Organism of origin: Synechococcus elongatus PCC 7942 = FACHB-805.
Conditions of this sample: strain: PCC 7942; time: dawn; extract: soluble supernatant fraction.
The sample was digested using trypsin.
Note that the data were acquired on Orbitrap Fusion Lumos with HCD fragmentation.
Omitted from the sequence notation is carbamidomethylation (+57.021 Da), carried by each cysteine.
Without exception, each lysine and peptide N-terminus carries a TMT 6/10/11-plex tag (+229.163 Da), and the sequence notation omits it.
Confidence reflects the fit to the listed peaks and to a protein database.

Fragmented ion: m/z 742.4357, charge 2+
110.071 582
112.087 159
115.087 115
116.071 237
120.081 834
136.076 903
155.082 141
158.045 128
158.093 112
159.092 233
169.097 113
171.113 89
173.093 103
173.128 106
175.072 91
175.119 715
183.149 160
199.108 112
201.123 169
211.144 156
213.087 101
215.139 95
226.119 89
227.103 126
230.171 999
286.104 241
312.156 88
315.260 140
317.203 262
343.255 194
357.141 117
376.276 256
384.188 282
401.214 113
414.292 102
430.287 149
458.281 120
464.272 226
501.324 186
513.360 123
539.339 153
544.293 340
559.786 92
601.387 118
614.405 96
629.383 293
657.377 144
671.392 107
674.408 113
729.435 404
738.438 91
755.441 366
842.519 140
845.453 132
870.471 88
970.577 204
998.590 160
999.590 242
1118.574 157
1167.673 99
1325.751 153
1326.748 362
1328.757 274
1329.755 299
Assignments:
175.119,y1 +R
401.214,y3 +PE
755.441,y6 +LQL
870.471,y7 +D
1167.673,y10 +LAL
317.203,b1 +S
430.287,b2 +L
501.324,b3 +A
614.405,b4 +L
729.435,b5 +D
842.519,b6 +L
970.577,b7 +Q
158.093,y1-17
384.188,y3-17
112.087,Imm-R-17
230.171,intact tag
Best candidate: SLALDLQLPER (prob. 0.99)
Precursor error: -2.7 ppm
Share of listed intensity explained: 31%
Source protein: histidine kinase (Synpcc7942_1517, Q31N22)
Residues: 317-327
Precursor neutral mass: 1482.857 Da
Order taken from the database: P9-E10